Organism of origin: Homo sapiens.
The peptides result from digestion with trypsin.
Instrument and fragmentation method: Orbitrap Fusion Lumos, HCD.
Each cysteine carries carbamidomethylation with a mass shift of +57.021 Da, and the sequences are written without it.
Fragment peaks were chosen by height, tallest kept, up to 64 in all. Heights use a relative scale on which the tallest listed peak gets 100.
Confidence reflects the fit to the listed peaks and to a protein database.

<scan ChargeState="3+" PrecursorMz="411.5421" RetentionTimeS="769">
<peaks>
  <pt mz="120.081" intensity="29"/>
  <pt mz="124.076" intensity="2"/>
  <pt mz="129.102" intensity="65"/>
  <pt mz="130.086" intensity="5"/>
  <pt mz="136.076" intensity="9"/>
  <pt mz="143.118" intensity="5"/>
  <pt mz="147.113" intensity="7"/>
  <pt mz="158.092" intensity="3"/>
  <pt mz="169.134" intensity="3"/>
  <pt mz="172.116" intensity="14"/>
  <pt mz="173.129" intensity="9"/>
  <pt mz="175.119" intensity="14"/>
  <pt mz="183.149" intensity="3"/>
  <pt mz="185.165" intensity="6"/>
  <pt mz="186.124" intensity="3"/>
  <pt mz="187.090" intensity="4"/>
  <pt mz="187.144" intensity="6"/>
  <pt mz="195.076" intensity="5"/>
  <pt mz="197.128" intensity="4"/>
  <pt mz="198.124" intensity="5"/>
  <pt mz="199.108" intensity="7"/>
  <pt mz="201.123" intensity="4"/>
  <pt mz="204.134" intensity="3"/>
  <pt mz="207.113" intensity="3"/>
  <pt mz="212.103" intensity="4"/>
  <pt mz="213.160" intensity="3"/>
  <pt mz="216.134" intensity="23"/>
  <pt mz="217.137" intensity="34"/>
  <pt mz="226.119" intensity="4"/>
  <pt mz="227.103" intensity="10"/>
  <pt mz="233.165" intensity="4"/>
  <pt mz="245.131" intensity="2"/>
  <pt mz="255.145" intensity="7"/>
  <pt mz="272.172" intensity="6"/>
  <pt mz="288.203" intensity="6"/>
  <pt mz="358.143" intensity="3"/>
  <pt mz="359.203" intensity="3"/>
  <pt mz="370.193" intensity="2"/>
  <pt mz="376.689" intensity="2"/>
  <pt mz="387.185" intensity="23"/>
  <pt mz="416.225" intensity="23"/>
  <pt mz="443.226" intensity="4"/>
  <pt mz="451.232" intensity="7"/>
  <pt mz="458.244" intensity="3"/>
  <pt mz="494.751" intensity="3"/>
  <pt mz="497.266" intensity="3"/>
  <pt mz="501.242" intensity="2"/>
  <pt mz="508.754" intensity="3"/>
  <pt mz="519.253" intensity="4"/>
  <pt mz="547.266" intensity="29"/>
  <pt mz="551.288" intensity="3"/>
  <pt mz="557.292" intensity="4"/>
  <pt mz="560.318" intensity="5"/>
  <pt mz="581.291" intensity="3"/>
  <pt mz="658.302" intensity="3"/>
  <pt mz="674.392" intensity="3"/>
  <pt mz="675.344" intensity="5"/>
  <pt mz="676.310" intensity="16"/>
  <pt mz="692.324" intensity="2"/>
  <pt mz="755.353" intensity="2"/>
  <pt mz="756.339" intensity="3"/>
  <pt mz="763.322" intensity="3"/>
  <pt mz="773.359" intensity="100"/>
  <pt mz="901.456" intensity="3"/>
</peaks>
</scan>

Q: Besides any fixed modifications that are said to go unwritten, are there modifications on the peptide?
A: None.

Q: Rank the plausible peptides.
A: MLSKPEMGSPR
Confidence in the match: very strong, 99%

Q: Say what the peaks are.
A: 175.119 is y1 | 272.172 is y2 | 359.203 is y3 | 416.225 is y4 | 547.266 is y5 | 676.310 is y6 | 773.359 is y7 | 387.185 is y7^2 | 901.456 is y8 | 451.232 is y8^2 | 494.751 is y9^2 | 551.288 is y10^2 | 245.131 is b2 | 158.092 is y1-17 | 255.145 is y2-17 | 658.302 is y6-18 | 755.353 is y7-18 | 756.339 is y7-17 | 217.137 is a2 | 173.129 is int. LS-28 | 198.124 is int. SK-18 | 199.108 is int. PE-28 | 201.123 is int. LS | 216.134 is int. SK | 227.103 is int. PE | 358.143 is int. PEM

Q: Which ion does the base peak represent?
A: m/z 773.359 is assigned as y7, that is, the last 7 residues (PEMGSPR), charge 1+.